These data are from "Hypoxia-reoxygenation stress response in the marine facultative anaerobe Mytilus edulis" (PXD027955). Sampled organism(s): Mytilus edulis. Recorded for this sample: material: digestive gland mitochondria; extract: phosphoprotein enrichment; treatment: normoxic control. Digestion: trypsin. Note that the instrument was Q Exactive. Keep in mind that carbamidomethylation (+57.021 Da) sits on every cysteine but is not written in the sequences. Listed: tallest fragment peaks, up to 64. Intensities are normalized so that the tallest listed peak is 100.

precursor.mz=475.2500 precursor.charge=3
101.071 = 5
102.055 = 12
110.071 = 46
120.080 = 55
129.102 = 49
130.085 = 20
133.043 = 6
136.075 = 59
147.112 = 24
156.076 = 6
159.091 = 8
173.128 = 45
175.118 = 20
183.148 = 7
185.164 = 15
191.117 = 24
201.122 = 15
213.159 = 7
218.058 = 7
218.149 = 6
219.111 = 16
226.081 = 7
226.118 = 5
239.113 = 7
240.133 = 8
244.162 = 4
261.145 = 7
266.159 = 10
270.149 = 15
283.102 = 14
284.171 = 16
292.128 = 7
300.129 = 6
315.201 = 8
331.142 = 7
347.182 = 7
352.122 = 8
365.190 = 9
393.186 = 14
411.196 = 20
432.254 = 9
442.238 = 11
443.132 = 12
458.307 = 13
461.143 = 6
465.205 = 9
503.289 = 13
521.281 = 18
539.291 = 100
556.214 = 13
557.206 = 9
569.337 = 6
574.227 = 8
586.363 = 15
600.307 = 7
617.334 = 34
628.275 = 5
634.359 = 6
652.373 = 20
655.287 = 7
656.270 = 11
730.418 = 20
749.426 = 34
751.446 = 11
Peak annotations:
- 539.291: y(5)
- 129.102: y(1)-H2O
- 110.071: imm. H
- 147.112: y(1)
- 652.373: y(6)
- 130.085: y(1)-NH3
- 521.281: y(5)-H2O
- 284.171: y(2)
- 270.149: y(5)²⁺
- 283.102: b(3)-H2O
- 393.186: internal PGTH
- 556.214: b(5)-H2O
- 443.132: b(4)-H2O
- 102.055: a(1)
- 442.238: y(4)
- 751.446: y(7)
- 656.270: b(6)-NH3
- 266.159: y(2)-H2O
- 574.227: b(5)
- 331.142: internal GCL
- 261.145: y(5)-H2O²⁺
- 655.287: b(6)-H2O
- 226.081: b(2)-H2O
- 461.143: b(4)
- 133.043: imm. C(cam)
- 634.359: y(6)-H2O
First choice: ENGCLVVLPGTHK, 0.99
Modified residues: only the fixed ones
Molecular formula: C61H102N18O19S
Calculated monoisotopic mass: 1422.7289 Da
Precursor mass error: -0.5 ppm
Backbone bonds with an ion: 8 of 12
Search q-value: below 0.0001
From protein: phytanoyl-CoA dioxygenase (MEDL_56476, A0A8S3UQ27)
Position in protein: 102-114
Protein's organism: Mytilus edulis
Precursor neutral mass: 1422.728 Da